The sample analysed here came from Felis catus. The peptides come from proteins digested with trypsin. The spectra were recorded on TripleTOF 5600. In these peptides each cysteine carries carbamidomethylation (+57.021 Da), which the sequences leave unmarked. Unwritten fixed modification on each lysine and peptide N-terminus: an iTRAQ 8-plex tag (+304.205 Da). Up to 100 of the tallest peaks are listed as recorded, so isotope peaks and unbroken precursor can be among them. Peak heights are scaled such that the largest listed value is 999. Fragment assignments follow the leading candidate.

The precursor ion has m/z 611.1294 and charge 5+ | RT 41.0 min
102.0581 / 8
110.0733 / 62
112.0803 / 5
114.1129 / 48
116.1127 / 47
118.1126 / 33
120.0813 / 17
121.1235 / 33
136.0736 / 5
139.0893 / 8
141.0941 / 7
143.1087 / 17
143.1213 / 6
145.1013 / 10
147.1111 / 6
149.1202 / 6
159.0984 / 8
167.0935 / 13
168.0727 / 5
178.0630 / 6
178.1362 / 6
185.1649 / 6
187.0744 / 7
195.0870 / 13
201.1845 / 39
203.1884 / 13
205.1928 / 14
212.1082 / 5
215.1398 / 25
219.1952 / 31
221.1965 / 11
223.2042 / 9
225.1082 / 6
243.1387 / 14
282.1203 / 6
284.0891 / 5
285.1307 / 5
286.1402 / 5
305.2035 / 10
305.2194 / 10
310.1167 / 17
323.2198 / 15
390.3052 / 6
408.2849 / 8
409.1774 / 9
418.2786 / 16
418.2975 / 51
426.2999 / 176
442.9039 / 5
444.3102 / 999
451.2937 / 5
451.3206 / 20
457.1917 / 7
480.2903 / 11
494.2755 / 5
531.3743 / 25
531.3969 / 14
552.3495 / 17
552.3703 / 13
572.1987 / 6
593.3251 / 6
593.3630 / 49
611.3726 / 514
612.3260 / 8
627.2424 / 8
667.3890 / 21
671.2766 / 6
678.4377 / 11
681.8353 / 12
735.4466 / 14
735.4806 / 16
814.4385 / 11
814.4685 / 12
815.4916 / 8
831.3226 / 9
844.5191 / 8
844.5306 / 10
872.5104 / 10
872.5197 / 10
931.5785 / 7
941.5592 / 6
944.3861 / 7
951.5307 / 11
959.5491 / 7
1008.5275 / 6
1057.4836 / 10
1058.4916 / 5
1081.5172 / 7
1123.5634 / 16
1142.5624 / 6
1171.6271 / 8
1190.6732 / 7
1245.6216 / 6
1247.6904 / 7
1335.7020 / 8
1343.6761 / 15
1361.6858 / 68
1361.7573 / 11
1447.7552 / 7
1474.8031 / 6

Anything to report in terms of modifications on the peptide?
Modifications to report: none.

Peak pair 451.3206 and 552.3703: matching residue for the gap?
The gap comes to 101.0497. The residue that fits is threonine (T), residue mass 101.0477.

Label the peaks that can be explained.
451.3206 (y1), 552.3703 (y2), 667.3890 (y3), 814.4685 (y4), 951.5307 (y5), 1008.5275 (y6), 1123.5634 (y7), 1335.7020 (y9), 418.2975 (b1), 531.3743 (b2), 678.4377 (b3), 735.4806 (b4), 872.5197 (b5), 959.5491 (b6), 480.2903 (b6++), 1361.6858 (b10), 1474.8031 (b11), 1447.7552 (y10-NH3), 941.5592 (b6-H2O), 1171.6271 (b8-H2O), 1343.6761 (b10-H2O), 390.3052 (a1), 110.0733 (H immonium), 114.1129 (reporter ion), 116.1127 (reporter ion), 118.1126 (reporter ion)

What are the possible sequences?
LLFGHSTEGDILELVDGHFDTK
Posterior probability: 99%

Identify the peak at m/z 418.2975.
Peak m/z 418.2975 -> b1: the first residue (L), charge 1+.

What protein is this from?
Enolase-phosphatase E1 (OTUD1, A0ABI7Z127), residues 267 to 288.

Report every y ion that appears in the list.
y1, y2, y3, y4, y5, y6, y7 and y9.